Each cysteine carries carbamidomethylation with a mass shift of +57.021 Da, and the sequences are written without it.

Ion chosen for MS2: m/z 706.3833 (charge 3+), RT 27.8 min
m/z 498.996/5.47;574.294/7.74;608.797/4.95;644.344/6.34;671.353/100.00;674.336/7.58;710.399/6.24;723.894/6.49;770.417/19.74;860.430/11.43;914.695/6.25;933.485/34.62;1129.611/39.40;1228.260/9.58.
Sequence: SETDKISVKPVYVPTSPNR
Est. probability: 90%
Molecular formula: C93H153N25O31 | Calculated monoisotopic mass: 2116.1164 Da | Precursor mass error: +5.5 ppm | Intensity explained: 85% | Bonds covered: 7 of 18 | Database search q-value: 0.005 | Cleavage: one end was not made by the enzyme
Annotation:
mz,ion
671.353,y_6+
1129.611,y_10+
933.485,y_8+
770.417,y_7+
860.430,b_8+
574.294,y_5+
674.336,b_6+
723.894,b_13++

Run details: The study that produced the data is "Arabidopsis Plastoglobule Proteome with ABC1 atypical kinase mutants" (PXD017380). organism=Arabidopsis thaliana. Conditions of this sample: strain: Col-0; time: 2.5 weeks growth; medium: soil, 16 hour photoperiod. Proteins were digested with trypsin. Recorded on Q Exactive.